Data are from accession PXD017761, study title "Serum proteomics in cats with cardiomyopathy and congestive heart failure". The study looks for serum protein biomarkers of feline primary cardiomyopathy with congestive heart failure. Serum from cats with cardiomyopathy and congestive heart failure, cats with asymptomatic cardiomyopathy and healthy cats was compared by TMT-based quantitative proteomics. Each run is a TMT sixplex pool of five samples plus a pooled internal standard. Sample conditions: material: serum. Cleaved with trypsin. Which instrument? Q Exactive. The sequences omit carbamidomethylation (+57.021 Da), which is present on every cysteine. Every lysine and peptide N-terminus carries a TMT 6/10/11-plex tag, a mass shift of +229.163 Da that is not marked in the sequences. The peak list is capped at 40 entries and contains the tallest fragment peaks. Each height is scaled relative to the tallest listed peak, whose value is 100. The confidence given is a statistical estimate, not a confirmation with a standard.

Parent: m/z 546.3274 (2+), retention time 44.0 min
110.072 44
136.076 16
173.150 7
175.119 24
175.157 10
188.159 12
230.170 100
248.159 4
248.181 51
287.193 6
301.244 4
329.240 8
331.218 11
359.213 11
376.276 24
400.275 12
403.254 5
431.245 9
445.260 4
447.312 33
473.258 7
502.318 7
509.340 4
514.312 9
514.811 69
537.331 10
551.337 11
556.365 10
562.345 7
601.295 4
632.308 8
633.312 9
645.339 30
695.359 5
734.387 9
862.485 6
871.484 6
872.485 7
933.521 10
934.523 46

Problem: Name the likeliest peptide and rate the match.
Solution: GGSVDAK
P(correct): 0.98
Could also be: none

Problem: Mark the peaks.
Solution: 230.170 -> tag ion; 287.193 -> b(1); 376.276 -> y(1); 403.254 -> a(3); 431.245 -> b(3); 447.312 -> y(2); 562.345 -> y(3); 645.339 -> b(5)

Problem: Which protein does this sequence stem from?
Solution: Haptoglobin (E3UTY9), residues 105 to 111; the same sequence is also encoded elsewhere (other genes: 3).

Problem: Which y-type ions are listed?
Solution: y1, y2 and y3.

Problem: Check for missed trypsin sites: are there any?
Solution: Zero missed sites.